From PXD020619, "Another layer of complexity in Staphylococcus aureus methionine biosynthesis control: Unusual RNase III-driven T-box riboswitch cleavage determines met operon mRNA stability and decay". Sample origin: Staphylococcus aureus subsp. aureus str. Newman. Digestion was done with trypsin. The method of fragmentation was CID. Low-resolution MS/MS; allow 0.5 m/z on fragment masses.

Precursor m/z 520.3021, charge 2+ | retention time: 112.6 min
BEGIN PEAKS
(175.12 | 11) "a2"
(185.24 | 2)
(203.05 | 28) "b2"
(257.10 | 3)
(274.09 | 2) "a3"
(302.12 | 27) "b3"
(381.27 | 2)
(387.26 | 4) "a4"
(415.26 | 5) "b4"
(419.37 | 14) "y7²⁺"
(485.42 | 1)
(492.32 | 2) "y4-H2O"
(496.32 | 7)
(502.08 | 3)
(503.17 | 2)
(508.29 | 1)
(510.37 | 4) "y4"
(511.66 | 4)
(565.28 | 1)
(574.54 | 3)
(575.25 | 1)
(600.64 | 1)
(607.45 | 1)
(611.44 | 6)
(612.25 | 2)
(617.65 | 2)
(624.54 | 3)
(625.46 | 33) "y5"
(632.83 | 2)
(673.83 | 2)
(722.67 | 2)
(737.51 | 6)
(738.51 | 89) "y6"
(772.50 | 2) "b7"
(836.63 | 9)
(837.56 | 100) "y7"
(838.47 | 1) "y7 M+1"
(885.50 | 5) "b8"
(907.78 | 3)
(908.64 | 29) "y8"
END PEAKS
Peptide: MAVIDELLK(+8)
How sure: very high, 99%
Chemical formula: C40[13C]6H82N8[15N]2O14S
Precursor error: +2.1 ppm
Backbone bonds with an ion: 7 of 8
Protein match: Aspartate carbamoyltransferase catalytic subunit (pyrB, A6QGA1)
Species: Staphylococcus aureus
Order taken from the database: E6-L7